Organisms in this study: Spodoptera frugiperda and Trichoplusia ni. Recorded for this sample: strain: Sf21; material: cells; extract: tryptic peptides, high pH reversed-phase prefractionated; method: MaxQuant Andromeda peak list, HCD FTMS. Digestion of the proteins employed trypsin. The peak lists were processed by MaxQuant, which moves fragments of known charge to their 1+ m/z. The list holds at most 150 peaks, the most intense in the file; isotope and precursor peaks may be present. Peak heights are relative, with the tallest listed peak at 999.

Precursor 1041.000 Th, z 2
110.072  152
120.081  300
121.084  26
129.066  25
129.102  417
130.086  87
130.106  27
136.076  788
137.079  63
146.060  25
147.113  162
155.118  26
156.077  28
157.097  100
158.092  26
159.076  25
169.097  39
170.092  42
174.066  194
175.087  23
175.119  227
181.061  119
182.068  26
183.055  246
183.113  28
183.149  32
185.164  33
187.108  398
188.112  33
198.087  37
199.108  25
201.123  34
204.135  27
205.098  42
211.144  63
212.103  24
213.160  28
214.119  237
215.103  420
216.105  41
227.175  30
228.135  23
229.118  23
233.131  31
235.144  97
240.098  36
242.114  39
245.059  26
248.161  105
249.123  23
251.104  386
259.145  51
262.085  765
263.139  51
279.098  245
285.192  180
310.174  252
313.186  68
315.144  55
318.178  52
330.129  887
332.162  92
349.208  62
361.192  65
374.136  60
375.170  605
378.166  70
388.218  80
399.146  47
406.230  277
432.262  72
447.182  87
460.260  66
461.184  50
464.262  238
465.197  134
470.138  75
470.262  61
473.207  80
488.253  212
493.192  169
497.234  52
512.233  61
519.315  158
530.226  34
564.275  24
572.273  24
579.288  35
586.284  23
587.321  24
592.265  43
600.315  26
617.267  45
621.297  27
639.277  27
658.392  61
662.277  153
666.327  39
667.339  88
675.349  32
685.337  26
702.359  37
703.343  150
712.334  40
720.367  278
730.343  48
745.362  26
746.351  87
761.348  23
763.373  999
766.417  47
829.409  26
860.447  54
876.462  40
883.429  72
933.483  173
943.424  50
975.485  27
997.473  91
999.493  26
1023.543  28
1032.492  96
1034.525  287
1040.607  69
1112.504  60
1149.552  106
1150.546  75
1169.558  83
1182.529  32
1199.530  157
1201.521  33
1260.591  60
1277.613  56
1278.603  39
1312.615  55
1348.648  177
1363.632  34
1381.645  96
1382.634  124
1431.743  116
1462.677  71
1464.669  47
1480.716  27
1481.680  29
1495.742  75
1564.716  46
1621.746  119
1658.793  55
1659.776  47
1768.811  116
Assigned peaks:
- y1 +R, 175.12
- y3 +VW[Trp->Kynurenin], 464.26
- y4 +D, 579.29
- y5 +S, 666.33
- y6 +P, 763.37
- y7 +I, 876.46
- y8 +G, 933.48
- y9 +T, 1034.53
- y10 +D, 1149.55
- y11 +Q, 1277.61
- y12 +A, 1348.65
- y14 +TD, 1564.72
- y15 +G, 1621.75
- y16 +F, 1768.81
- b2 +GV, 157.10
- b3 +G, 214.12
- b4 +V, 313.19
- b5 +F, 460.26
- y1-NH3, 158.09
- y6-H2O, 745.36
- y6-NH3, 746.35
- y11-NH3, 1260.59
- b7-H2O, 600.32
- a2, 129.10
- a4, 285.19
- a5, 432.26
- precursor-NH3^2, 1032.49
- immonium F, 120.08
- immonium F M+1, 121.08
- a2 M+1, 130.11
- y10 M+1, 1150.55
Peptide matches:
1. GVGVFGTDAQDTGIPSDVW[Trp->Kynurenin]R (80%)
Observed mass: 2079.985 Da